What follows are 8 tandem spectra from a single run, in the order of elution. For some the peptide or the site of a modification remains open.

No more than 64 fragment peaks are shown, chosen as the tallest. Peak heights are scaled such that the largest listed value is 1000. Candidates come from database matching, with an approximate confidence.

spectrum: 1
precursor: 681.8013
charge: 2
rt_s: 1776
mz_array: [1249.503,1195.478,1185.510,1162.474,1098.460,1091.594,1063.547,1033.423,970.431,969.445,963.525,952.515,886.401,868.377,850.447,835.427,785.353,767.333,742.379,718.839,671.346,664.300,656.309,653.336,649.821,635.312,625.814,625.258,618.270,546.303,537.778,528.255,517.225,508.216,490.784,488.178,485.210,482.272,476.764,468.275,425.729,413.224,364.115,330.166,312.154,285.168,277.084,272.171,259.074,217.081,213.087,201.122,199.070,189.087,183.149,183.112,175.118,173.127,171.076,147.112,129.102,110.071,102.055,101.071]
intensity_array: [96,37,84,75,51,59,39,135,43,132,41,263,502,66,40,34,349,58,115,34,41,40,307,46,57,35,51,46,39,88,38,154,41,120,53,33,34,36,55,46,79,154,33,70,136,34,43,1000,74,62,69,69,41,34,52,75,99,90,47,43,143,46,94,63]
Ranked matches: unassigned
Neutral mass: 1361.588 Da

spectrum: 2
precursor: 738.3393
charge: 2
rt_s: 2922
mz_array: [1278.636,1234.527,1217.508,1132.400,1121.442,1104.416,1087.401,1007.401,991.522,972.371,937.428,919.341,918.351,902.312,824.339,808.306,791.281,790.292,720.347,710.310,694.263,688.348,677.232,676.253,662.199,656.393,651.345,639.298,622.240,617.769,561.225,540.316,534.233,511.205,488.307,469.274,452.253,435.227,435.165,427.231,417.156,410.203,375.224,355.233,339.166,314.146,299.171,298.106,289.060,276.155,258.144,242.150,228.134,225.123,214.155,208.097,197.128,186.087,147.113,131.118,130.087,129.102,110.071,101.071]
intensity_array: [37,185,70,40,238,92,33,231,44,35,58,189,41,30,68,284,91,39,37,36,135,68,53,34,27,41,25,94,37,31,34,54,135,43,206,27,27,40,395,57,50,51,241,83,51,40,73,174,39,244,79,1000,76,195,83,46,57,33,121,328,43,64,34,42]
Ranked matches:
1) LQINAQNC(cam)VHC(triox)K | very likely
Error: -1.1 ppm
Bond coverage: 10 of 11
Protein's organism: Mus musculus
Neutral mass: 1474.664 Da
Order not fixed by the main ion series: L1-Q2
Explained peaks: 147.113 -> y1; 298.106 -> y2; 435.165 -> y3; 534.233 -> y4; 694.263 -> y5; 808.306 -> y6; 1007.401 -> y8; 1121.442 -> y9; 561.225 -> y9 2+; 1234.527 -> y10; 617.769 -> y10 2+; 242.150 -> b2; 355.233 -> b3; 469.274 -> b4; 540.316 -> b5; 129.102 -> y1-H2O; 130.087 -> y1-NH3; 417.156 -> y3-H2O; 677.232 -> y5-NH3; 791.281 -> y6-NH3; 919.341 -> y7-NH3; 1104.416 -> y9-NH3; 1217.508 -> y10-NH3; 225.123 -> b2-NH3; 452.253 -> b4-NH3; 651.345 -> b6-NH3; 214.155 -> a2; 186.087 -> NA internal; 228.134 -> IN internal; 289.060 -> HC(triox) internal; 299.171 -> INA internal; 314.146 -> NAQ internal; 427.231 -> QINA internal; 511.205 -> NC(cam)VH internal; 101.071 -> imm. Q; 110.071 -> imm. H

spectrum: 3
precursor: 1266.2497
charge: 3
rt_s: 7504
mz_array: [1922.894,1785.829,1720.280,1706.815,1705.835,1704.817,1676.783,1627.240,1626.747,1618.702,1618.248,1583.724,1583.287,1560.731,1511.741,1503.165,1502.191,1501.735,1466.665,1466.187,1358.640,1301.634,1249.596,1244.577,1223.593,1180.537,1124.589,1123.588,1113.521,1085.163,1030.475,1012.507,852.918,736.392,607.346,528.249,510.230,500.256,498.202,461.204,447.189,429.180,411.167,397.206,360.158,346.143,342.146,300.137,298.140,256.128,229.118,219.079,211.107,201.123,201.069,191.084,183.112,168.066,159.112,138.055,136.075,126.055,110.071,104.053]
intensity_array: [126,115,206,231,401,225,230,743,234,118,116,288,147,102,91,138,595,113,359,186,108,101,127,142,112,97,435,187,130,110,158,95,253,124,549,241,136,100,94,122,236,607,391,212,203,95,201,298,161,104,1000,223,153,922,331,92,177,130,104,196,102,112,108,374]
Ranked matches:
1) EVMSVPYASTNLEW(ox)LHGC(cam)PPPYHTFEEPTYVK at M+2 | toss-up
2) EVMSVP(ox)YASTNLEWLHGC(cam)PPPYHTFEEPTYVK at M+2 | long shot
3) EVMSVPYASTNLEWLH(ox)GC(cam)PPPYHTFEEPTYVK at M+2 | long shot
Too few site-determining ions to place the modification firmly.
Neutral mass: 3795.727 Da (M+2 peak)
Explained peaks (first sequence): 607.346 -> y5; 736.392 -> y6; 1012.507 -> y8; 1704.817 -> y14; 852.918 -> y14 2+; 229.118 -> b2; 360.158 -> b3; 447.189 -> b4; 211.107 -> b2-H2O; 342.146 -> b3-H2O; 429.180 -> b4-H2O; 528.249 -> b5-H2O; 201.123 -> a2; 104.053 -> imm. M; 110.071 -> imm. H; 136.075 -> imm. Y

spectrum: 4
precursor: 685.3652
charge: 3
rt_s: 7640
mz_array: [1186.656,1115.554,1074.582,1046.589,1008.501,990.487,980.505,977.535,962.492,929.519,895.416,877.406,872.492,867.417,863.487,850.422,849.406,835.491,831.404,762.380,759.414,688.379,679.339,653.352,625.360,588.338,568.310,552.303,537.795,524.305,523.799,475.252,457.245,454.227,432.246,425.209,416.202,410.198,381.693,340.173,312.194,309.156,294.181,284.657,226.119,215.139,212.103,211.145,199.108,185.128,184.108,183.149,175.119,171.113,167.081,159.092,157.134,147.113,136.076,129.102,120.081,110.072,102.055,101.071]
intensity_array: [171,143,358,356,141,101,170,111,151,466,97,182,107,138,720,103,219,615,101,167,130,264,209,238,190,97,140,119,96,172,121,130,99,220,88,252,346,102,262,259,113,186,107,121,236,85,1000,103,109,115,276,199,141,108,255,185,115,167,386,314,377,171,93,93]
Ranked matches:
1) TPAPSPQTSLPNPITYLT(fo)K | toss-up
2) TPAPSPQTSLPNPIT(fo)YLTK | long shot
Too few site-determining ions to place the modification firmly.
Protein's organism: Mus musculus
Neutral mass: 2053.074 Da
Explained peaks (first sequence): 147.113 -> y1; 552.303 -> y4; 653.352 -> y5; 863.487 -> y7; 432.246 -> y7 2+; 977.535 -> y8; 1074.582 -> y9; 537.795 -> y9 2+; 688.379 -> y12 2+; 199.108 -> b2; 454.227 -> b5; 679.339 -> b7; 867.417 -> b9; 980.505 -> b10; 129.102 -> y1-H2O; 762.380 -> b8-H2O; 849.406 -> b9-H2O; 962.492 -> b10-H2O; 171.113 -> a2; 294.181 -> PIT-H2O internal; 309.156 -> PNP internal; 312.194 -> PIT internal; 475.252 -> PITY internal; 588.338 -> PITYL internal; 101.071 -> imm. Q; 136.076 -> imm. Y

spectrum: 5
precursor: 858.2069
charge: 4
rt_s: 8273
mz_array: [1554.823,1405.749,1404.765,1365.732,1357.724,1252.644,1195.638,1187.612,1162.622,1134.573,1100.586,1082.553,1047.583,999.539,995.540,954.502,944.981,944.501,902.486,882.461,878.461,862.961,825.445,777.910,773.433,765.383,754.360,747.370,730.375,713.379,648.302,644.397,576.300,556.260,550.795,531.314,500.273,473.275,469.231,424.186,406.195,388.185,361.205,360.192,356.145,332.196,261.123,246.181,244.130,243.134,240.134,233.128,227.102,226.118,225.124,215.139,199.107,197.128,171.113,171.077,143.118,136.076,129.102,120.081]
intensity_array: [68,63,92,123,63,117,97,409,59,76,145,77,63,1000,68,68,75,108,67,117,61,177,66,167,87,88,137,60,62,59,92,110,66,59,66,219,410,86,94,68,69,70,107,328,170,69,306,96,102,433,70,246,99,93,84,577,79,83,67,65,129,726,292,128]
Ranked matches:
1) EIYPYVIQELRPTLN(deam)ELGISTPEELGLDKV | likely
2) EIYPYVIQ(deam)ELRPTLNELGISTPEELGLDKV | long shot
Too few site-determining ions to place the modification firmly.
Protein's organism: Mus musculus
Neutral mass: 3428.798 Da
Explained peaks (first sequence): 246.181 -> y2; 361.205 -> y3; 531.314 -> y5; 644.397 -> y6; 773.433 -> y7; 902.486 -> y8; 999.539 -> y9; 500.273 -> y9 2+; 1100.586 -> y10; 550.795 -> y10 2+; 1187.612 -> y11; 1357.724 -> y13; 243.134 -> b2; 406.195 -> b3; 765.383 -> b6; 878.461 -> b7; 1404.765 -> b11; 225.124 -> b2-H2O; 388.185 -> b3-H2O; 648.302 -> b5-H2O; 747.370 -> b6-H2O; 215.139 -> a2; 143.118 -> LG-CO internal; 171.113 -> LG internal; 199.107 -> PT internal; 227.102 -> PE internal; 233.128 -> YP-CO internal; 244.130 -> DK internal; 261.123 -> YP internal; 356.145 -> PEE internal; 360.192 -> PYV internal; 424.186 -> YPY internal; 469.231 -> PEEL internal; 473.275 -> PYVI internal; 556.260 -> PTLN(deam)E internal; 730.375 -> PYVIQE internal; 136.076 -> imm. Y

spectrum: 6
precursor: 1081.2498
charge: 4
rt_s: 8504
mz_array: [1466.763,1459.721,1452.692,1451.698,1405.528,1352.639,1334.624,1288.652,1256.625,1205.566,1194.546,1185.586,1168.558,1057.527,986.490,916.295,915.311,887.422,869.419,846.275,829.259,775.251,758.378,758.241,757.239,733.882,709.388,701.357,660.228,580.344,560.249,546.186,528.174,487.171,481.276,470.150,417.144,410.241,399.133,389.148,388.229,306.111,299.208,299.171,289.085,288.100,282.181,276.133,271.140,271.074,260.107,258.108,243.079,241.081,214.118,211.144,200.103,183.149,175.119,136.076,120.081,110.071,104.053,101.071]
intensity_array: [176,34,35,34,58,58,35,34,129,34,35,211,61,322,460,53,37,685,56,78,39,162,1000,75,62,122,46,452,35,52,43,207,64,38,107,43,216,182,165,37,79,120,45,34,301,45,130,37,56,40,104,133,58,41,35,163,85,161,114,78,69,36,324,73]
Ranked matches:
1) (fo)-EMQENDASMQNVVFDYLHATAFQGTPLAQAVEGPSENVR | long shot
Neutral mass: 4320.970 Da
Explained peaks: 175.119 -> y1; 388.229 -> y3; 701.357 -> y6; 758.378 -> y7; 887.422 -> y8; 986.490 -> y9; 1057.527 -> y10; 1185.586 -> y11; 1256.625 -> y12; 1466.763 -> y14; 733.882 -> y14 2+; 289.085 -> b2; 417.144 -> b3; 546.186 -> b4; 660.228 -> b5; 775.251 -> b6; 1405.528 -> b12; 869.419 -> y8-H2O; 1168.558 -> y11-NH3; 271.074 -> b2-H2O; 399.133 -> b3-H2O; 528.174 -> b4-H2O; 757.239 -> b6-H2O; 829.259 -> b7-NH3; 915.311 -> b8-H2O; 916.295 -> b8-NH3; 389.148 -> a3; 183.149 -> PL-CO internal; 200.103 -> AQ internal; 211.144 -> PL internal; 214.118 -> NV internal; 258.108 -> QE internal; 260.107 -> MQ internal; 271.140 -> AQA internal; 276.133 -> FQ internal; 282.181 -> PLA internal; 299.171 -> QAV internal; 410.241 -> PLAQ internal; 481.276 -> PLAQA internal; 580.344 -> PLAQAV internal; 101.071 -> imm. Q; 104.053 -> imm. M; 110.071 -> imm. H; 120.081 -> imm. F; 136.076 -> imm. Y

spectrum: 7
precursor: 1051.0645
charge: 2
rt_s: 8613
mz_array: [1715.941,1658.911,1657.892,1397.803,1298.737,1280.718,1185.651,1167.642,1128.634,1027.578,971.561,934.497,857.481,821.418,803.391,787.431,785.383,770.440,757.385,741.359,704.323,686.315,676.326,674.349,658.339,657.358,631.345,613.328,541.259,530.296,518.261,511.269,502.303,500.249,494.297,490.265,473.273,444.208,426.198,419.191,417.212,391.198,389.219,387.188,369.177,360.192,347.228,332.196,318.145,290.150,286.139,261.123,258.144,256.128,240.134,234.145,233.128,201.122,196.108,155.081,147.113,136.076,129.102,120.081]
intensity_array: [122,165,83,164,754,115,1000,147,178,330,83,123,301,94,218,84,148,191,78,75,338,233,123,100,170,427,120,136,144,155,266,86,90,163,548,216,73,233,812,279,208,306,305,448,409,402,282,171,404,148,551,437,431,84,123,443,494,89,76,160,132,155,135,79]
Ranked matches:
1) (fo)-TGVTGPYVLGTGLSLYFLSK | toss-up
2) TGVT(fo)GPYVLGTGLSLYFLSK | long shot
3) T(fo)GVTGPYVLGTGLSLYFLSK | long shot
Too few site-determining ions to place the modification firmly.
Protein's organism: Mus musculus
Neutral mass: 2100.114 Da
Explained peaks (first sequence): 147.113 -> y1; 234.145 -> y2; 347.228 -> y3; 494.297 -> y4; 657.358 -> y5; 770.440 -> y6; 857.481 -> y7; 1027.578 -> y9; 1128.634 -> y10; 1185.651 -> y11; 1298.737 -> y12; 1397.803 -> y13; 286.139 -> b3; 387.188 -> b4; 444.208 -> b5; 541.259 -> b6; 704.323 -> b7; 803.391 -> b8; 129.102 -> y1-H2O; 1167.642 -> y11-H2O; 1280.718 -> y12-H2O; 369.177 -> b4-H2O; 426.198 -> b5-H2O; 686.315 -> b7-H2O; 785.383 -> b8-H2O; 258.144 -> a3; 676.326 -> a7; 155.081 -> GP internal; 201.122 -> VT internal; 233.128 -> PY-CO internal; 256.128 -> TGP internal; 261.123 -> PY internal; 318.145 -> GPY internal; 360.192 -> PYV internal; 417.212 -> GPYV internal; 419.191 -> TGPY internal; 473.273 -> PYVL internal; 530.296 -> PYVLG internal; 631.345 -> PYVLGT internal; 120.081 -> imm. F; 136.076 -> imm. Y

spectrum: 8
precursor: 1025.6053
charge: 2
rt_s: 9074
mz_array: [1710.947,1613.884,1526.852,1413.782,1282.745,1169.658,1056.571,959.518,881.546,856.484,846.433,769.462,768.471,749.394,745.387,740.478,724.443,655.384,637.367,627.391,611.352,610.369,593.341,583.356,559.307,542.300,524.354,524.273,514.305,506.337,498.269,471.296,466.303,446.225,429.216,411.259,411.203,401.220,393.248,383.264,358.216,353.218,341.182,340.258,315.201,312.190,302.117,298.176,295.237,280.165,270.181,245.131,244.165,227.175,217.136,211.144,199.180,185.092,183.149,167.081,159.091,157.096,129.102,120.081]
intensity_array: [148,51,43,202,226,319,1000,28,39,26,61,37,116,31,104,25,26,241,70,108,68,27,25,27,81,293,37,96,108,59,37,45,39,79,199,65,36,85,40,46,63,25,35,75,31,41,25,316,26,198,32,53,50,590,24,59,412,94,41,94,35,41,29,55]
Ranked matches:
1) IILPSLMLLPLTWLSS(fo)PK | likely
2) IILPSLMLLPLTWLS(fo)SPK | long shot
Too few site-determining ions to place the modification firmly.
Neutral mass: 2049.196 Da
Explained peaks (first sequence): 244.165 -> y2; 446.225 -> y4; 559.307 -> y5; 745.387 -> y6; 846.433 -> y7; 959.518 -> y8; 1056.571 -> y9; 1169.658 -> y10; 1282.745 -> y11; 1413.782 -> y12; 1526.852 -> y13; 1613.884 -> y14; 1710.947 -> y15; 227.175 -> b2; 340.258 -> b3; 768.471 -> b7; 881.546 -> b8; 129.102 -> y1-H2O; 341.182 -> y3-H2O; 506.337 -> b5-H2O; 199.180 -> a2; 740.478 -> a7; 157.096 -> PS-CO internal; 167.081 -> PS-H2O internal; 183.149 -> LP-CO internal; 185.092 -> PS internal; 211.144 -> LP internal; 217.136 -> LM-CO internal; 245.131 -> LM internal; 280.165 -> LPS-H2O internal; 298.176 -> LPS internal; 312.190 -> PLT internal; 358.216 -> LML internal; 401.220 -> LTW internal; 411.259 -> ILPS internal; 429.216 -> PSLM internal; 471.296 -> LMLL internal; 498.269 -> PLTW internal; 514.305 -> LTWL internal; 542.300 -> PSLML internal; 611.352 -> PLTWL internal; 655.384 -> PSLMLL internal; 159.091 -> imm. W

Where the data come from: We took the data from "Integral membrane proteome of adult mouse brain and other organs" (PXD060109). Sample source (organism): Mus musculus. Sample details: genotype: wild type; material: heart; extract: integral membrane fraction (carbonate-extracted); time: adult. The proteins were cleaved with trypsin.